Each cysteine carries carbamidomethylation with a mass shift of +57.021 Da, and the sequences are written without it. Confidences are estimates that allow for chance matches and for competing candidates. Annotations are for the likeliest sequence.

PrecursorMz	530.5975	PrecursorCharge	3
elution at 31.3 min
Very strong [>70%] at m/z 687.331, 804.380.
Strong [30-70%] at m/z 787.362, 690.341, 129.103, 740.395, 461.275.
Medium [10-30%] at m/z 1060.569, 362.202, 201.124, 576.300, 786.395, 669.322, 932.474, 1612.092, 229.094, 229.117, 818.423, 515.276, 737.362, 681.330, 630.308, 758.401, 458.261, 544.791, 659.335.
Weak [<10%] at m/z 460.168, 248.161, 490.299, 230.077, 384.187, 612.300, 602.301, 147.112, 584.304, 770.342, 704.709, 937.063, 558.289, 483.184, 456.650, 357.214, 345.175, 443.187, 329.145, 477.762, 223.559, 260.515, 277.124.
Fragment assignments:
y1: 147.112
y2: 248.161
y3: 362.202
y4: 461.275
y5: 576.300
y6: 690.341
y7: 804.380
b3: 357.214
b4: 458.261
b5: 515.276
b6: 630.308
b7: 687.331
b8: 786.395
y1-H2O: 129.103
y3-NH3: 345.175
y5-H2O: 558.289
y7-NH3: 787.362
b6-H2O: 612.300
b7-H2O: 669.322
a7: 659.335
a8: 758.401
int(VE-CO): 201.124
int(NN): 229.094
int(VE): 229.117
int(ND): 230.077
int(NDV): 329.145
int(VNND): 443.187
Suggested sequence: KVETGN(deam)GVNNDVNTK
ID confidence: 99%
Not ruled out: none found
Modifications: deamidation on N6 | Molecular formula: C64H108N20O27 | Share of listed intensity explained: 72% | Bond coverage: 12 of 14 | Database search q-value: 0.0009 | Observed mass: 1588.771 Da

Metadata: Origin (species): Salmonella enterica subsp. enterica serovar Typhimurium str. 14028S. Sample conditions: strain: 14028s (NCTC 12023); genotype: wild type; material: whole cell lysate; treatment: growth temperature 20 °C; medium: LB medium. Digest: trypsin. Instrument used: Q Exactive.